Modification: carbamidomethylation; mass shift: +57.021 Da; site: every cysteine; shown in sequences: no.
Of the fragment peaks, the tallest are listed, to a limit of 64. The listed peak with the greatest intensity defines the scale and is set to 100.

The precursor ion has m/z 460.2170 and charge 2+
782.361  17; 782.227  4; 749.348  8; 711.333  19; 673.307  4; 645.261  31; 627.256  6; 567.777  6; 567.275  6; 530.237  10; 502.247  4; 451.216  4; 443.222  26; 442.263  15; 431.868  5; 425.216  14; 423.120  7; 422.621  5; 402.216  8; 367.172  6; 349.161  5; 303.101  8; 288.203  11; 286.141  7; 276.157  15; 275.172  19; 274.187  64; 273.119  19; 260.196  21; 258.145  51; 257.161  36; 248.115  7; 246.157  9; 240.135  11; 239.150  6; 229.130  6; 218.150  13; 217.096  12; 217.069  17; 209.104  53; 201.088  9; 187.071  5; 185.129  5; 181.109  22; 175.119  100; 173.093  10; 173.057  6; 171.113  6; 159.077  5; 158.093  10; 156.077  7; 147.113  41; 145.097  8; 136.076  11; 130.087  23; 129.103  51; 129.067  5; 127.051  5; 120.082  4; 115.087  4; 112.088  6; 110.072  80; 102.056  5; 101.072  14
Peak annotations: 101.07 imm Q | 110.07 imm H | 129.10 y1-H2O | 130.09 y1-NH3 | 136.08 imm Y | 147.11 y1 | 181.11 a2 | 209.10 b2 | 248.12 b3-H2O | 257.16 y2-H2O | 258.15 y2-NH3 | 275.17 y2 | 349.16 b4-H2O | 367.17 b4 | 451.22 p-H2O(2+) | 530.24 b5 | 627.26 b6-H2O | 645.26 b6 | 711.33 y6
Best hit: HAGTYDQK
Match confidence: confident
PTMs: none
Elemental formula: C39H58N12O14
Calculated monoisotopic mass: 918.4195 Da
Precursor mass error: -0.1 ppm
Bonds covered: 5 of 7
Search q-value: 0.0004
Taxon: Homo sapiens

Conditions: Taxonomy: Homo sapiens. Sample details: material: brain tissue; clinical group: idiopathic Parkinson's disease. Cleavage enzyme: trypsin. Fragment spectra were generated by HCD and measured on Q Exactive HF.